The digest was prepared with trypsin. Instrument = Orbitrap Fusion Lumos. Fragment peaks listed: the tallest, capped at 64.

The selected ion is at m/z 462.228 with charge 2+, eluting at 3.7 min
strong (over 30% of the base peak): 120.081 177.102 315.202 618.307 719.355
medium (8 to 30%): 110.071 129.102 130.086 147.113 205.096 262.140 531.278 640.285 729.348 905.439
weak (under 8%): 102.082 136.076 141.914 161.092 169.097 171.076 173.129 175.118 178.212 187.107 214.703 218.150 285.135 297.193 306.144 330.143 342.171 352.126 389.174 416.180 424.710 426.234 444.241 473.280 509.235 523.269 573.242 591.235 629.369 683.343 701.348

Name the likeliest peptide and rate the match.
{"GFTSSEPAK": 0.99}

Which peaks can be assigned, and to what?
y_1 147.113 | y_2 218.150 | y_3 315.202 | y_4 444.241 | y_5 531.278 | y_6 618.307 | y_7 719.355 | b_2 205.096 | b_3 306.144 | y_1-18 129.102 | y_1-17 130.086 | y_3-18 297.193 | y_4-18 426.234 | y_7-18 701.348 | y_8-18^2 424.710 | b_6-18 591.235 | a_2 177.102 | PA internal 169.097 | F immonium 120.081

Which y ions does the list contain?
y1, y2, y3, y4, y5, y6 and y7.

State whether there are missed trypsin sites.
No site was missed.

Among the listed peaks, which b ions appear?
b2 and b3.